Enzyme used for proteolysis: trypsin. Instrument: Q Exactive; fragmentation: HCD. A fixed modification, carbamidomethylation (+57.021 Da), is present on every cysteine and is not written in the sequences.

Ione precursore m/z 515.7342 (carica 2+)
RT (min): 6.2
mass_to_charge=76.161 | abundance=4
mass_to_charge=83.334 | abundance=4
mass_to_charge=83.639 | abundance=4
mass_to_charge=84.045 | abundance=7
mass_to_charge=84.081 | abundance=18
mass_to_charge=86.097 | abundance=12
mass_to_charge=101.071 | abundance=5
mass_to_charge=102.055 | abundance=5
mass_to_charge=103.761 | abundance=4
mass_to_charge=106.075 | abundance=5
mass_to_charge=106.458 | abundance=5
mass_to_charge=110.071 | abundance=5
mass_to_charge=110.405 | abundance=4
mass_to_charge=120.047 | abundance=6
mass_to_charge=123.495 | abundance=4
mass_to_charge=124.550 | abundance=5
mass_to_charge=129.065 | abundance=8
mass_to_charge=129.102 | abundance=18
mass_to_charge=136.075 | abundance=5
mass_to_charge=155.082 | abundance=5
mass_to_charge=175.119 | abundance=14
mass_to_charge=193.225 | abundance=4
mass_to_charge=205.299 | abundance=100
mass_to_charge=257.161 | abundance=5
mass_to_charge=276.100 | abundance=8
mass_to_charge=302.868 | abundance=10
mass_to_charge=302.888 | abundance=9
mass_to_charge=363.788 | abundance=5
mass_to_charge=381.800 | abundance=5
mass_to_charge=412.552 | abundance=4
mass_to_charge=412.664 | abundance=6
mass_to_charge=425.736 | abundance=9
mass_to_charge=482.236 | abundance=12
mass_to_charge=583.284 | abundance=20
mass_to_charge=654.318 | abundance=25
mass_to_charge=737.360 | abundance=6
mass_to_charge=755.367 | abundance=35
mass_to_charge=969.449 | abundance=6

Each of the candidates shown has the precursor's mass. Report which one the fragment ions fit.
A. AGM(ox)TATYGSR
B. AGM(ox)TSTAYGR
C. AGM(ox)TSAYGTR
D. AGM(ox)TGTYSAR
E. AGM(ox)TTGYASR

The answer is AGM(ox)TATYGSR, option A. How many b and y ions match? 7 for A, 5 for B, 5 for C, 5 for D and 5 for E.

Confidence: secure
Ions assigned:
  101.071 a2+
  129.065 b2+
  136.075 Y immonium
  175.119 y1+
  276.100 b3+
  482.236 y4+
  583.284 y5+
  654.318 y6+
  737.360 y7-H2O+
  755.367 y7+